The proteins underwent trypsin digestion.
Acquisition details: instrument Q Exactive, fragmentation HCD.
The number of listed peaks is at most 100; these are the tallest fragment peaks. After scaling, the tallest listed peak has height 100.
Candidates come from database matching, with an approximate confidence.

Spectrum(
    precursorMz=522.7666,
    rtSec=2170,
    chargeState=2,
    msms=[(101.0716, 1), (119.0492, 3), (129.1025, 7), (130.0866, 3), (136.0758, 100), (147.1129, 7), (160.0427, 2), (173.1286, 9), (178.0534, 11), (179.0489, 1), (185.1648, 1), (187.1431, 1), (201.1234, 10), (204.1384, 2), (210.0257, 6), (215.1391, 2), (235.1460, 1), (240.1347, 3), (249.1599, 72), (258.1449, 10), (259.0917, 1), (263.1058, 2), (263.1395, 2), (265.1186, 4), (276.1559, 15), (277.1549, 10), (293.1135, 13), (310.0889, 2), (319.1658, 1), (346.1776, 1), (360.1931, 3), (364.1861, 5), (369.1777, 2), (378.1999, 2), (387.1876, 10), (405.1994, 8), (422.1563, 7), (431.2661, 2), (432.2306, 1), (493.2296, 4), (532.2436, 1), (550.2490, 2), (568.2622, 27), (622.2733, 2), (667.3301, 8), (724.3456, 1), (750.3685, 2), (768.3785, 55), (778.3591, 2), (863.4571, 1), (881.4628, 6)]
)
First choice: YITVYEEK (0.99)
Formula: C49H73N9O16 | Calculated monoisotopic mass: 1043.5175 Da | Precursor error: +1.1 ppm | Matched intensity: 90% | Backbone bonds with an ion: 7 of 7 | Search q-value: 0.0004 | Neutral mass: 1043.519 Da | Order not shown by the fragments: none
Assigned peaks: 147.1129 = y1+; 276.1559 = y2+; 405.1994 = y3+; 568.2622 = y4+; 667.3301 = y5+; 768.3785 = y6+; 881.4628 = y7+; 277.1549 = b2+; 378.1999 = b3+; 129.1025 = y1-H2O+; 130.0866 = y1-NH3+; 258.1449 = y2-H2O+; 387.1876 = y3-H2O+; 550.2490 = y4-H2O+; 750.3685 = y6-H2O+; 863.4571 = y7-H2O+; 432.2306 = y7-H2O++; 360.1931 = b3-H2O+; 249.1599 = a2+; 173.1286 = int. TV-CO; 187.1431 = int. IT-CO; 201.1234 = int. TV; 215.1391 = int. IT; 235.1460 = int. VY-CO; 259.0917 = int. EE; 263.1395 = int. VY; 265.1186 = int. YE-CO; 293.1135 = int. YE; 346.1776 = int. TVY-H2O; 364.1861 = int. TVY; 422.1563 = int. YEE; 493.2296 = int. TVYE; 136.0758 = imm(Y)